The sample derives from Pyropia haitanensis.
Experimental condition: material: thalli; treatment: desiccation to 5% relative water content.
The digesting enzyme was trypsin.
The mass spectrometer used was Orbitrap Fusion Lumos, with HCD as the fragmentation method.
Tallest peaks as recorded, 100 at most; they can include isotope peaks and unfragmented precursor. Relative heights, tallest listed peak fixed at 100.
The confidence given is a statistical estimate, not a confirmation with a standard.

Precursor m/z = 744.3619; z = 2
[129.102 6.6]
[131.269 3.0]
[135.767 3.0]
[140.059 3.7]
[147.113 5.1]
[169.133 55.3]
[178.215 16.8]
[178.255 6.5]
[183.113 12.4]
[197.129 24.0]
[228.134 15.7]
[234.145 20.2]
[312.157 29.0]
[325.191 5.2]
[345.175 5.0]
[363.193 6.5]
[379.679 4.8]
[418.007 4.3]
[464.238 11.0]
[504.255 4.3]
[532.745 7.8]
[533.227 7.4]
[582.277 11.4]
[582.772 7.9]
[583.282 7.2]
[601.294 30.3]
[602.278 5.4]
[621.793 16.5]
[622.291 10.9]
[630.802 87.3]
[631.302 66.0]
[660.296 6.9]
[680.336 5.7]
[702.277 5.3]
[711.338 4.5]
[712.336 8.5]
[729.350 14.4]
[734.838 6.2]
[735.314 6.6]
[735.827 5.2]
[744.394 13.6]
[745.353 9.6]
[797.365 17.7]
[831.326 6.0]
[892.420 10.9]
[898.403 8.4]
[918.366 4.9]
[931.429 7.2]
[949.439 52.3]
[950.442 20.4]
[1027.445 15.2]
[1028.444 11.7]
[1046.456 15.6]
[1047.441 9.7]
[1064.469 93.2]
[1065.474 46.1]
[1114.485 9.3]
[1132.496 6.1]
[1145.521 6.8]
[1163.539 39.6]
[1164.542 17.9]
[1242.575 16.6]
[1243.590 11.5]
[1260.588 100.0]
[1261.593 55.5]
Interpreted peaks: 129.102 -> y1-H2O, 147.113 -> y1, 169.133 -> int(VP-CO), 197.129 -> int(VP), 228.134 -> b3, 234.145 -> y2, 312.157 -> int(PVD), 325.191 -> b4, 345.175 -> y3-H2O, 363.193 -> y3, 464.238 -> y4, 532.745 -> y9++, 582.277 -> y10++, 601.294 -> y5, 621.793 -> y11-H2O++, 622.291 -> y11-H2O++ iso1, 630.802 -> y11++, 631.302 -> y11++ iso1, 680.336 -> y12++, 711.338 -> y6-H2O, 712.336 -> y6-NH3, 729.350 -> y6, 892.420 -> y7, 931.429 -> y8-H2O, 949.439 -> y8, 950.442 -> y8 iso1, 1046.456 -> y9-H2O, 1047.441 -> y9-NH3, 1064.469 -> y9, 1065.474 -> y9 iso1, 1145.521 -> y10-H2O, 1163.539 -> y10, 1164.542 -> y10 iso1, 1242.575 -> y11-H2O, 1260.588 -> y11, 1261.593 -> y11 iso1
Sequence: GAVPVDGYQHTESK, probability 99%
Formula: C64H98N18O23; Precursor error: +2.7 ppm; Explained intensity: 80%; Bond coverage: 12 of 13; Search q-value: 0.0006; From protein: Uncharacterized protein (I4F81_006699, A0ACC3C1X9); Peptide ends: one end was not made by the enzyme; Stretches of unproven order: G1-A2